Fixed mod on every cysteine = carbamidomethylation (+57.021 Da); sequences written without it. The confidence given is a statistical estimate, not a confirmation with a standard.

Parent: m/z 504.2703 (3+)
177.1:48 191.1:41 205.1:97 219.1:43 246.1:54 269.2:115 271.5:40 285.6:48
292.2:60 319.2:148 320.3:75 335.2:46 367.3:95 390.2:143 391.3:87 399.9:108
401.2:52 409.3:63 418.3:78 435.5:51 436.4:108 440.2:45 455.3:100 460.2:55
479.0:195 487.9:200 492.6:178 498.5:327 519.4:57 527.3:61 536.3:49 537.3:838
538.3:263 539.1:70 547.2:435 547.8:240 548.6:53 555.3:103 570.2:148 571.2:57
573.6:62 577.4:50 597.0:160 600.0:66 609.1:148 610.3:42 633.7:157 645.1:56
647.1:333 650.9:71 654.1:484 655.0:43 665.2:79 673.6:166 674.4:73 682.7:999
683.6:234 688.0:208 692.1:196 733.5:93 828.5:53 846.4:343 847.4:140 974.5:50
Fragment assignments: 246.1: y2, 440.2: y4, 537.3: y5, 547.2: y10^2, 597.0: y11^2, 654.1: y12^2, 436.4: y12^3, 205.1: b2, 319.2: b3, 418.3: b4, 555.3: b5, 846.4: b8, 974.5: b9, 487.9: b9^2, 536.3: b10^2, 633.7: b12^2, 519.4: y5-H2O, 401.2: b4-NH3, 177.1: a2, 390.2: a4, 269.2: y5^2 or b5-H2O^2, 479.0: y9^2 or b9-H2O^2, 682.7: y13^2 or b13^2, 498.5: parent-H2O^3, 538.3: y5 13C, 847.4: b8 13C
Ranking:
  FGNVHGAYKPGHVK - 99%
Mods: none; Molecular formula: C70H103N21O17; Precursor mass error: +3.3 ppm; Explained intensity: 61%; Backbone bonds with an ion: 8 of 13; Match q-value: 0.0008; Precursor neutral mass: 1509.789 Da; Cleavage: one end was not made by the enzyme; Order not fixed by the main ion series: F1-G2, G6-Y8, G11-H12, V13-K14

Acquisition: This sample is of Cutibacterium granulosum DSM 20700 origin. Protein cleavage by trypsin. Peptides were fragmented with CID and the spectra were recorded on Orbitrap Fusion Lumos. The fragment scans are low resolution (about ±0.5 m/z).